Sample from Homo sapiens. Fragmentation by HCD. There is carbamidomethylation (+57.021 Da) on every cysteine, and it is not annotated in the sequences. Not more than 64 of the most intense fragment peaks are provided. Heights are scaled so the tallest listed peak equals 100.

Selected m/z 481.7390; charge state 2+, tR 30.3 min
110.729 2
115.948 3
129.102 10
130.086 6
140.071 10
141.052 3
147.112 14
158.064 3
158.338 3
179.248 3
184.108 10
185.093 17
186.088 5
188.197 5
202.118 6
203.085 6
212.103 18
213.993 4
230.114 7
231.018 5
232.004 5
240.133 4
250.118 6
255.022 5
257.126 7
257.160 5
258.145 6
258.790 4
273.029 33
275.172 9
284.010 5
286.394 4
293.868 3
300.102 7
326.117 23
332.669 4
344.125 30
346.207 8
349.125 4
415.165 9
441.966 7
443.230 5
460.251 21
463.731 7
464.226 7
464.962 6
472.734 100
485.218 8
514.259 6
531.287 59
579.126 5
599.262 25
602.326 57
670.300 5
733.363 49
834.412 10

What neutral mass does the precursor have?
(m/z − 1.00728) × 2 = 961.463 Da.

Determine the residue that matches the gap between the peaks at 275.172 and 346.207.
That is a gap of 71.035, so it matches alanine (A) (residue mass 71.037).

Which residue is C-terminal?
K (lysine).

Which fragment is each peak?
147.112,y1 +K
275.172,y2 +Q
346.207,y3 +A
460.251,y4 +N
531.287,y5 +A
602.326,y6 +A
733.363,y7 +M
834.412,y8 +T
230.114,b2 +QT
129.102,y1-H2O
130.086,y1-NH3
257.160,y2-H2O
258.145,y2-NH3
443.230,y4-NH3
514.259,y5-NH3
212.103,b2-H2O
344.125,b3-NH3
415.165,b4-NH3
485.218,b5-H2O
599.262,b6-H2O
670.300,b7-H2O
202.118,a2
472.734,parent-H2O++
186.088,internal AN
203.085,internal MA
257.126,internal AAN

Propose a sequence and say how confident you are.
QTMAANAQK
Confidence in the match: 99%

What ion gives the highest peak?
Peak m/z 472.734 -> parent-H2O++: the whole peptide after loss of water.

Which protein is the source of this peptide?
UMP-CMP kinase (CMPK1, P30085), residues 78 to 86.